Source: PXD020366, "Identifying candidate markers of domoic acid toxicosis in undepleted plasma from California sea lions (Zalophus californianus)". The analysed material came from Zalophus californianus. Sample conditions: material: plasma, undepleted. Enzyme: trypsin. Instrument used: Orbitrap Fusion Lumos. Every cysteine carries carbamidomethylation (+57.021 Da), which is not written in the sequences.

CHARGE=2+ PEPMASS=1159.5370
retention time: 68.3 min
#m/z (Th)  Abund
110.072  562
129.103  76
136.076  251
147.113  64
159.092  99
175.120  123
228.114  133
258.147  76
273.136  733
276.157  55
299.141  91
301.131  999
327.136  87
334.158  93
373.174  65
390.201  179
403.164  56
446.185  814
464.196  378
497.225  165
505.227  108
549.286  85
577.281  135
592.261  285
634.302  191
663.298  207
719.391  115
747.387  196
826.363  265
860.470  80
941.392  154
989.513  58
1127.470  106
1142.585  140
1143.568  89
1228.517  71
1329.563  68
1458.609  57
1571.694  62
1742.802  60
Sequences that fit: {"HYYIGIIETTWDYASDNEK": "99%"}
Mods: none; Explained intensity: 89%; Bond coverage: 17 of 18; Protein match: Ceruloplasmin (LOC113918504, A0A6J2CL08); Residues: 23-41; Protein's organism: Zalophus californianus; Order taken from the database: H1-Y2
Identified fragments:
m/z 110.07: H immonium
m/z 129.10: y_1-18
m/z 136.08: Y immonium
m/z 147.11: y_1
m/z 159.09: W immonium
m/z 258.15: y_2-18
m/z 273.14: a_2
m/z 276.16: y_2
m/z 299.14: int(YY-28)
m/z 301.13: b_2
m/z 327.14: int(YY)
m/z 373.17: y_3-17
m/z 390.20: y_3
m/z 403.16: int(TWD)
m/z 446.19: b_3-18
m/z 464.20: b_3
m/z 505.23: y_4
m/z 549.29: a_4
m/z 577.28: b_4
m/z 592.26: y_5
m/z 634.30: b_5
m/z 663.30: y_6
m/z 719.39: a_6
m/z 747.39: b_6
m/z 826.36: y_7
m/z 860.47: b_7
m/z 941.39: y_8
m/z 989.51: b_8
m/z 1127.47: y_9
m/z 1228.52: y_10
m/z 1329.56: y_11
m/z 1458.61: y_12
m/z 1571.69: y_13